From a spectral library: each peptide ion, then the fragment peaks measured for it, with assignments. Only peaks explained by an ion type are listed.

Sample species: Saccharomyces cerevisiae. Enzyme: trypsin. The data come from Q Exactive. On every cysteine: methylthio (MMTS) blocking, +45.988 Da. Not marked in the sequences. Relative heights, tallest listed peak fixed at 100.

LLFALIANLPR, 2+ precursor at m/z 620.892
86.097	100	imm. L/I
120.081	41	imm. F
175.119	6	y1
199.180	46	a2
219.113	7	int. FA
227.175	27	b2
233.164	4	int. LF-CO
255.146	4	y2-NH3
261.159	4	int. LF
272.171	6	y2
332.196	6	int. LFA
374.241	6	b3
445.281	14	b4
499.298	6	y4
570.336	36	y5
683.421	38	y6
796.499	27	y7
867.537	25	y8
1014.599	35	y9
Match confidence: secure, 99%